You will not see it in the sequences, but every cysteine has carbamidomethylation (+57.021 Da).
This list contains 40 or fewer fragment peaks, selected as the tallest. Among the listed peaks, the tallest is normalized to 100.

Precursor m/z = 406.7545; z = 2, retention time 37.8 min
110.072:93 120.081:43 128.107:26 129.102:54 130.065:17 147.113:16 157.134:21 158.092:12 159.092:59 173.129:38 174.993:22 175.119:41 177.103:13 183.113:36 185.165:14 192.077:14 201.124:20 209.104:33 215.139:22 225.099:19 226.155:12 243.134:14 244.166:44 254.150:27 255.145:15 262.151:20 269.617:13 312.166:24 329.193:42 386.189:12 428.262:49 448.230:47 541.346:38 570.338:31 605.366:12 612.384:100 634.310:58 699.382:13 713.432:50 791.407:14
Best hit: VTALVGPR
Assignment confidence: very high
Could also be: none close
PTMs: none
Theoretical neutral mass: 811.4916 Da
Explained intensity: 43%
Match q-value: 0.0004
Source protein: Leukemia inhibitory factor receptor (LIFR, P42702)
Observed mass: 811.494 Da
Residues whose order the peaks leave open: G6-P7
Ions assigned:
110.072 93 none
120.081 43 none
128.107 26 none
129.102 54 none
130.065 17 none
147.113 16 none
157.134 21 none
158.092 12 y1-17
159.092 59 none
173.129 38 a2
174.993 22 none
175.119 41 y1
177.103 13 none
183.113 36 b2-18
185.165 14 none
192.077 14 none
201.124 20 b2
209.104 33 none
215.139 22 none
225.099 19 none
226.155 12 none
243.134 14 none
244.166 44 a3
254.150 27 b3-18
255.145 15 y2-17
262.151 20 none
269.617 13 none
312.166 24 y3-17
329.193 42 y3
386.189 12 none
428.262 49 y4
448.230 47 none
541.346 38 y5
570.338 31 none
605.366 12 none
612.384 100 y6
634.310 58 none
699.382 13 none
713.432 50 y7
791.407 14 none

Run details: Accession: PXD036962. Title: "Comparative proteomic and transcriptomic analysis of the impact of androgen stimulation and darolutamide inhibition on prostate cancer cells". The sample was prepared from Homo sapiens. Sample conditions: strain: VCaP; material: prostate cancer cell line. Digestion protease: trypsin. Fragmentation: HCD; instrument: Q Exactive Plus.